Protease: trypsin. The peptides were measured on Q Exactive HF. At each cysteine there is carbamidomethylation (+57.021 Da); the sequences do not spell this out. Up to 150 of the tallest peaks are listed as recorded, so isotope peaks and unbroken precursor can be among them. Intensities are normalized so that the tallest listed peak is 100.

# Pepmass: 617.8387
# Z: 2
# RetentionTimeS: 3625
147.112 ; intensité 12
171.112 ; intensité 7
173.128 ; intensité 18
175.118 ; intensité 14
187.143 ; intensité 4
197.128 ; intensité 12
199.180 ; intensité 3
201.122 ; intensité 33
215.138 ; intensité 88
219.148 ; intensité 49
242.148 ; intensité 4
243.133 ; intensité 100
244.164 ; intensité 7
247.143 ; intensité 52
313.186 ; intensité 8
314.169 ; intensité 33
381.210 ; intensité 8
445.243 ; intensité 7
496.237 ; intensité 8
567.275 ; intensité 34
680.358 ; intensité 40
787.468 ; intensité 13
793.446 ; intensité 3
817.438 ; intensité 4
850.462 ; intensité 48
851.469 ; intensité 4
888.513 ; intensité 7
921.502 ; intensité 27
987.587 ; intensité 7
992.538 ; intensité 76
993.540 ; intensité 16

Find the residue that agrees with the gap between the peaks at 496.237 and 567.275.
Observed difference: 71.038. Matching residue: alanine (A). Residue mass: 71.037.

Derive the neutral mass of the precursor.
The m/z less the proton mass (1.00728), all multiplied by 2, is 1233.663 Da.

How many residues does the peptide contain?
Number of residues: 12.

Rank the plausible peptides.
{"LEAAGLIADFSK": "near certain"}

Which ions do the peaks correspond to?
243.13 (b2), 215.14 (a2), 992.54 (y10), 850.46 (y8), 680.36 (y6), 567.28 (y5), 314.17 (b3), 921.50 (y9), 993.54 (y10 M+1), 147.11 (y1), 381.21 (y3), 313.19 (AAGL internal), 496.24 (y4), 171.11 (GL internal), 242.15 (AGL internal), 851.47 (y8 M+1), 793.45 (y7)

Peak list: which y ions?
y1, y3, y4, y5, y6, y7, y8, y9 and y10.

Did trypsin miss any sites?
None.

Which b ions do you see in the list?
b2 and b3.

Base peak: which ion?
The peak at m/z 243.133 is b2: the first 2 residues (LE), charge 1+.